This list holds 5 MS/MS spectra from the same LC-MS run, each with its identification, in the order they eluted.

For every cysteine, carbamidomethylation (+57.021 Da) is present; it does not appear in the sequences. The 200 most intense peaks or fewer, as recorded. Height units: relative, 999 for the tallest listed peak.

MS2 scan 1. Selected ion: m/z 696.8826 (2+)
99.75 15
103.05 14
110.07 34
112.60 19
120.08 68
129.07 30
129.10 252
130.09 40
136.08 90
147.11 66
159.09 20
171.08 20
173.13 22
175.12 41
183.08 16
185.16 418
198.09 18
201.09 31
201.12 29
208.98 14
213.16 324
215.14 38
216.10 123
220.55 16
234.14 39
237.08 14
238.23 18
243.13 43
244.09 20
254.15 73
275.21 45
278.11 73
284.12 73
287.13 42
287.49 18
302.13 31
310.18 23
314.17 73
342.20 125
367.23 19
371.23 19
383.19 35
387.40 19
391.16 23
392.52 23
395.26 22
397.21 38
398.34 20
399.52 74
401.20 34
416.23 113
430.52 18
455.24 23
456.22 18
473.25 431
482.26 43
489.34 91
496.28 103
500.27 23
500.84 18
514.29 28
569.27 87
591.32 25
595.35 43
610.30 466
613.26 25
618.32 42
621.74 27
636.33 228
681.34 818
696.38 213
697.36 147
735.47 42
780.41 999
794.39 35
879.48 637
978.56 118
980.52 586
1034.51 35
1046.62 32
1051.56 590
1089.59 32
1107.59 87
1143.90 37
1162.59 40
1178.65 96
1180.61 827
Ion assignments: 110.07 -> H immonium | 173.13 -> internal TV-CO | 175.12 -> y1 | 183.08 -> internal EA-H2O | 185.16 -> a2 | 201.09 -> internal EA | 201.12 -> internal TV | 213.16 -> b2 | 215.14 -> internal LE-CO | 243.13 -> internal LE | 284.12 -> internal EAT-H2O | 302.13 -> internal EAT | 314.17 -> internal LEA | 342.20 -> b3 | 371.23 -> internal ATVV | 401.20 -> internal EATV | 416.23 -> y4 | 456.22 -> y5-NH3 | 473.25 -> y5 | 496.28 -> b5-H2O | 514.29 -> b5 | 595.35 -> b6-H2O | 610.30 -> y6 | 681.34 -> y7 | 780.41 -> y8 | 879.48 -> y9 | 980.52 -> y10 | 1051.56 -> y11 | 1162.59 -> y12-H2O | 1180.61 -> y12
Suggested sequence: VLEATVVAHGPGSR
ID confidence: 99%
Modifications: none
Share of listed intensity explained: 70%
Protein's organism: Schistosoma mansoni

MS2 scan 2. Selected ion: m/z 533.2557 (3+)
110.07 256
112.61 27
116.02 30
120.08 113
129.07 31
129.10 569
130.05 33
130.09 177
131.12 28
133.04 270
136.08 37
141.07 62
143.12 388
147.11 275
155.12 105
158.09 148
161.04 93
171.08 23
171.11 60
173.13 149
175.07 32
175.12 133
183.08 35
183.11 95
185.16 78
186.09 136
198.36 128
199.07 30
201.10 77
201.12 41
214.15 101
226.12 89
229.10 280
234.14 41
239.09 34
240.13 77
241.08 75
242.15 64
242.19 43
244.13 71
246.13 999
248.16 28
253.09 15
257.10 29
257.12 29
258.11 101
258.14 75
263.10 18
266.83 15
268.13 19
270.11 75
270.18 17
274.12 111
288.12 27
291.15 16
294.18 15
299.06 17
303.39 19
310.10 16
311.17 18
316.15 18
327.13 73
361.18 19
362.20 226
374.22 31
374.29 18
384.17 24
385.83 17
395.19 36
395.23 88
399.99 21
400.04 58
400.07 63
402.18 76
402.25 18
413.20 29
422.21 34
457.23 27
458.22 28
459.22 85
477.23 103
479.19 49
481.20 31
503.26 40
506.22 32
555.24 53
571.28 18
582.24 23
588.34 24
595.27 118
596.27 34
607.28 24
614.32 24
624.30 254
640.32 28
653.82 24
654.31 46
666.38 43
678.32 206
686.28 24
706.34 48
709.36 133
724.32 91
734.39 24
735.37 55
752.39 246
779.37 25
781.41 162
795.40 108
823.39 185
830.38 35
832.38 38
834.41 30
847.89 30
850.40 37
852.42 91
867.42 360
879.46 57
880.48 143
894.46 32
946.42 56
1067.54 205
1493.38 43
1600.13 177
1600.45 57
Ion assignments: 120.08 -> F immonium | 129.10 -> y1-H2O | 130.09 -> y1-NH3 | 133.04 -> a1 | 147.11 -> y1 | 246.13 -> a2 | 258.14 -> y2-NH3 | 274.12 -> b2 | 316.15 -> internal SID | 362.20 -> y3 | 384.17 -> b3-H2O | 402.18 -> b3 | 458.22 -> internal LQES | 459.22 -> y4-H2O | 477.23 -> y4 | 506.22 -> internal DKFD | 607.28 -> y5-NH3 | 624.30 -> y5 | 653.82 -> y11-H2O++ | 654.31 -> y11-NH3++ | 734.39 -> y6-H2O | 735.37 -> y6-NH3 | 752.39 -> y6 | 850.40 -> y7-NH3 | 867.42 -> y7 | 1067.54 -> y9
Suggested sequence: CLQESIDKFDSQK
ID confidence: 99%
Modifications: only the fixed ones
Share of listed intensity explained: 41%
Protein's organism: Schistosoma mansoni
Likely co-fragmented peptide: NAVDTAVFTK (2+), giving 186.09 -> b2 | 248.16 -> y2 | 395.23 -> y3 | 666.38 -> y6 | 781.41 -> y7 | 880.48 -> y8

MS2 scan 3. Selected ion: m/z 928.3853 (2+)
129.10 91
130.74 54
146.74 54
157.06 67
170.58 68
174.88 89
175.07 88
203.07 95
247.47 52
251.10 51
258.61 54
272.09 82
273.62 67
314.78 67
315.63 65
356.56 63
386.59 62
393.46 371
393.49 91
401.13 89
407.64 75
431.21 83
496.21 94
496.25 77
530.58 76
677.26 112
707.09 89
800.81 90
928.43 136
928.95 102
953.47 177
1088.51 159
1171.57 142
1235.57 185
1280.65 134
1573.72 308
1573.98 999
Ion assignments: 129.10 -> y1-H2O | 175.07 -> a2 | 203.07 -> b2 | 272.09 -> b3-H2O | 431.21 -> y3 | 496.25 -> y4-CH4SO | 953.47 -> y8-CH4SO | 1088.51 -> y9 | 1171.57 -> y10-CH4SO | 1235.57 -> y10
Suggested sequence: DSSDSEFASEIQEHM[+15.9949]K
ID confidence: 90%
Modifications: oxidation on M15
Share of listed intensity explained: 25%

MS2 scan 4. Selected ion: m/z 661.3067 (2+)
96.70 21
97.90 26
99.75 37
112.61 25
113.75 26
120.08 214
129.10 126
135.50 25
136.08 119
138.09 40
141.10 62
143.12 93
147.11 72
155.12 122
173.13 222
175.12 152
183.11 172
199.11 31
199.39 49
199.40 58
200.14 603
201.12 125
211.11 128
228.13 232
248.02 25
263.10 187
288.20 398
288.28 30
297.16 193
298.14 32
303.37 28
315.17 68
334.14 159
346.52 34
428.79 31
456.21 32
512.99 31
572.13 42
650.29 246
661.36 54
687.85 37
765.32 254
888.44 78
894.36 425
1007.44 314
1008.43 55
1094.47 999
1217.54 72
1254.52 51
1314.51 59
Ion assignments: 173.13 -> internal LS-CO | 175.12 -> y1 | 183.11 -> internal LS-H2O | 200.14 -> a2 | 201.12 -> internal LS | 211.11 -> b2-NH3 | 228.13 -> b2 | 288.20 -> y2 | 297.16 -> b3-H2O | 298.14 -> b3-NH3 | 315.17 -> b3 | 650.29 -> y5 | 765.32 -> y6 | 894.36 -> y7 | 1007.44 -> y8 | 1094.47 -> y9
Suggested sequence: NLSIEDSCDLR
ID confidence: 99%
Modifications: only the fixed ones
Share of listed intensity explained: 68%
Protein's organism: Schistosoma mansoni

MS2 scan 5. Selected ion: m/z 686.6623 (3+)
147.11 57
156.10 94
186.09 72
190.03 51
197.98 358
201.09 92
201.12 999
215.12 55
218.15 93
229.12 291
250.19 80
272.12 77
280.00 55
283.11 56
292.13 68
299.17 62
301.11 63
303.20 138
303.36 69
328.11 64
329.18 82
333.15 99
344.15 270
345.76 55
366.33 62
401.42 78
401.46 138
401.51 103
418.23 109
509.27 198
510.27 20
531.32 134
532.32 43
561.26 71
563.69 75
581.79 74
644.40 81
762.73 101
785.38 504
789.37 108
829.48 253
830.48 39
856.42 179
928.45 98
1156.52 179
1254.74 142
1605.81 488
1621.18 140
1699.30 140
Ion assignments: 147.11 -> y1 | 186.09 -> internal AN | 201.12 -> a2 | 218.15 -> y2 | 229.12 -> b2 | 292.13 -> internal YQ | 299.17 -> internal LAN | 301.11 -> internal NDA | 329.18 -> y3-NH3 | 333.15 -> internal ANF | 344.15 -> b3 | 509.27 -> y4 | 510.27 -> y4 isotope | 785.38 -> y6 | 789.37 -> b7 | 856.42 -> y7 | 1156.52 -> y10
Suggested sequence: DIDLANFINDAAFEYQAK
ID confidence: 99%
Modifications: none
Share of listed intensity explained: 48%
Protein's organism: Schistosoma mansoni
Likely co-fragmented peptide: ESEAEAAIEGLQNAILDGVK (3+), giving 303.20 -> y3 | 418.23 -> y4 | 531.32 -> y5 | 644.40 -> y6 | 829.48 -> y8

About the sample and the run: This sample is of Schistosoma mansoni origin. The sample: material: esophageal fragment of adult worm; time: adult, 45 days after mouse infection. Digestion was done with trypsin. Source instrument: Q Exactive HF.